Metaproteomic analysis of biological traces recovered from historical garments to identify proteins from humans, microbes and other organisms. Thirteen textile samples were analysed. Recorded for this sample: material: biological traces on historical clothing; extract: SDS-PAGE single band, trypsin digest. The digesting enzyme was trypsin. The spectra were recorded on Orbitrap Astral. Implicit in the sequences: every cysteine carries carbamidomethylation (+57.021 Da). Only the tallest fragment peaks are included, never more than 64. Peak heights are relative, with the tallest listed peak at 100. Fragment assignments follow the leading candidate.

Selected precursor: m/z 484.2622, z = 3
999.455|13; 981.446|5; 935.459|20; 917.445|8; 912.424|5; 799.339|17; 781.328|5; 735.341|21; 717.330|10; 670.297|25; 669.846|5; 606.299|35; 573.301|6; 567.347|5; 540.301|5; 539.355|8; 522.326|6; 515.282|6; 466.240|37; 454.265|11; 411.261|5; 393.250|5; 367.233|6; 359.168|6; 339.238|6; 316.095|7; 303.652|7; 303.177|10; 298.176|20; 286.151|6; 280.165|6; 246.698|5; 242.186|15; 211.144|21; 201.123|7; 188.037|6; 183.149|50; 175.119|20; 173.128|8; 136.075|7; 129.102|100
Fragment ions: [(136.075, "imm(Y)"), (175.119, "y1"), (242.186, "b2"), (280.165, "internal-PIS-H2O"), (286.151, "y2-NH3"), (298.176, "internal-PIS"), (303.177, "y2"), (339.238, "b3"), (411.261, "internal-PISL"), (466.240, "y3"), (522.326, "b5-NH3"), (539.355, "b5"), (540.301, "internal-PISLE"), (606.299, "y5-CH4SO"), (670.297, "y5"), (735.341, "y6-CH4SO"), (781.328, "y6-H2O"), (799.339, "y6"), (912.424, "y7"), (935.459, "y8-CH4SO"), (981.446, "y8-H2O"), (999.455, "y8")]
Putative peptide: IKPISLEGM(+15.99)YQR
Assignment confidence: 99%
Molecular formula: C64H107N17O19S
Mass error: -0.1 ppm
Bond coverage: 9 of 11
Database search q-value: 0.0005
Precursor neutral mass: 1449.765 Da
Stretches of unproven order: I1-K2, G8-M9